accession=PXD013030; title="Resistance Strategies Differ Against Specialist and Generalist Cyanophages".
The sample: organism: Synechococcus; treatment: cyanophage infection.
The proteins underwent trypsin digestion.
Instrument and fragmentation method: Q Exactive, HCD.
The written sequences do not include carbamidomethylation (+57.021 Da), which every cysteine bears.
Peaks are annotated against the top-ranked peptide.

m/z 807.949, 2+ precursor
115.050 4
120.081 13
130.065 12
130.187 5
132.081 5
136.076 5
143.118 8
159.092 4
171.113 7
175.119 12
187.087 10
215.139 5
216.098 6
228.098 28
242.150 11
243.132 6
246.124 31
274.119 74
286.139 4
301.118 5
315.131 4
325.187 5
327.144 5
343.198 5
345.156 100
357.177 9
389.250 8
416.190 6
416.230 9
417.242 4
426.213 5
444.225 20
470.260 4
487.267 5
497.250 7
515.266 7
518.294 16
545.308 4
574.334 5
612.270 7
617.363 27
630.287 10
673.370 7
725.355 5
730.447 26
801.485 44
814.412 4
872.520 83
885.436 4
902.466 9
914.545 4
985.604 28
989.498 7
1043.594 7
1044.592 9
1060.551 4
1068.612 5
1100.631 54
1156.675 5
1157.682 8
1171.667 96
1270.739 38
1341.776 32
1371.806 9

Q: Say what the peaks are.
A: [(175.119, "y1"), (389.250, "y3"), (518.294, "y4"), (617.363, "y5"), (730.447, "y6"), (801.485, "y7"), (872.520, "y8"), (985.604, "y9"), (1100.631, "y10"), (1171.667, "y11"), (1270.739, "y12"), (1341.776, "y13"), (274.119, "b2"), (345.156, "b3"), (444.225, "b4"), (515.266, "b5"), (630.287, "b6"), (814.412, "b8"), (327.144, "b3-H2O"), (426.213, "b4-H2O"), (497.250, "b5-H2O"), (725.355, "b7-H2O"), (246.124, "a2"), (416.230, "a4"), (487.267, "a5"), (143.118, "int. AV-CO"), (171.113, "int. AV"), (215.139, "int. TL"), (242.150, "int. AVA"), (286.139, "int. VAD"), (357.177, "int. AVAD"), (159.092, "W immonium")]

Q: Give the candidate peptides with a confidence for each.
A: SWAVADIAAIVETLR, probability 99%